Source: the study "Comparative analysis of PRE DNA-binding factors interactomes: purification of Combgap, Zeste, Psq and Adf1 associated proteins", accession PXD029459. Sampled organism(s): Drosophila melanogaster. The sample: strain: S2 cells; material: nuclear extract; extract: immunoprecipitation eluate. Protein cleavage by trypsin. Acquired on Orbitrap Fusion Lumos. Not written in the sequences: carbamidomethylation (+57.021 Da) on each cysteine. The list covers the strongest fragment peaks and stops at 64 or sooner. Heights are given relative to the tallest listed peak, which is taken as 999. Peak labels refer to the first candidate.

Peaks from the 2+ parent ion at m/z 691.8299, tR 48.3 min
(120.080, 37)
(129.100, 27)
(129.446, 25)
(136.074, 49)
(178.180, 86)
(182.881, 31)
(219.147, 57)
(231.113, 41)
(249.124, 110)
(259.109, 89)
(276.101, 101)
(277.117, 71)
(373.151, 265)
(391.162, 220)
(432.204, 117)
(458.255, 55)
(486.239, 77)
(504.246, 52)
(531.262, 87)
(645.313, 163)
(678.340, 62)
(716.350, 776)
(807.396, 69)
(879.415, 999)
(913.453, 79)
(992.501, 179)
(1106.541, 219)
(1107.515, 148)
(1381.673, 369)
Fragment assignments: y2 +PC (276.101), y3 +R (432.204), y5 +NV (645.313), y6 +A (716.350), y7 +Y (879.415), y8 +L (992.501), y9 +N (1106.541), b2 +EF (277.117), b3 +N (391.162), b4 +L (504.246), b2-H2O (259.109), b3-H2O (373.151), b4-H2O (486.239), a2 (249.124), imm F (120.080), imm Y (136.074)
Top candidate: EFNLYANVRPC
Confidence: 99%
Next best: none found
Modifications: only the fixed ones; Molecular formula: C61H91N17O18S; Theoretical neutral mass: 1381.6449 Da; Error: +0.3 ppm; Precursor neutral mass: 1381.645 Da; Termini: one end was not made by the enzyme; Order not fixed by the main ion series: E1-F2, N7-V8, P10-C11